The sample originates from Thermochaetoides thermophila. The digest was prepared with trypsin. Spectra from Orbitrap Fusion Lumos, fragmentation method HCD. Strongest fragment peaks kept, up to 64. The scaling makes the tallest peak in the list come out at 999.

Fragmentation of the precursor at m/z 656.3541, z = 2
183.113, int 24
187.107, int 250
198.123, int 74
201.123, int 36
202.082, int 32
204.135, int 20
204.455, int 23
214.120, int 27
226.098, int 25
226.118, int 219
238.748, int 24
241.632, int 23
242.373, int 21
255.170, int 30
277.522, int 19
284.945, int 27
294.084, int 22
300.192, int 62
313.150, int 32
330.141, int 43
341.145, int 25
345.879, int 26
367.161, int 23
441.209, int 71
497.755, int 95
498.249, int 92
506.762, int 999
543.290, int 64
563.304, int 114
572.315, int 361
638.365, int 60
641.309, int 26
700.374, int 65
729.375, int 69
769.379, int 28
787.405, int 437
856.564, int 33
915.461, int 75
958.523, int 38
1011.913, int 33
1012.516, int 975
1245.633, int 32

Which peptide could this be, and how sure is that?
SVIPQSQPSNVR (99%)

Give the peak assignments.
187.107 b2, 198.123 int. PQ-CO, 202.082 int. SN, 214.120 int. NV, 226.118 int. PQ, 300.192 b3, 313.150 int. PQS, 441.209 int. PQSQ, 497.755 y9-H2O(2+), 498.249 y9-NH3(2+), 506.762 y9(2+), 563.304 y10(2+), 572.315 y5, 700.374 y6, 787.405 y7, 915.461 y8, 1012.516 y9

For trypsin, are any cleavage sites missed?
No.

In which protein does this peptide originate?
Putative GTPase-activating protein (CTHT_0014700, G0S1T0, Chaetomium thermophilum), residues 437 to 448.

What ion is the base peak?
m/z 506.762, ion y9(2+), the last 9 residues (PQSQPSNVR), charge 2+.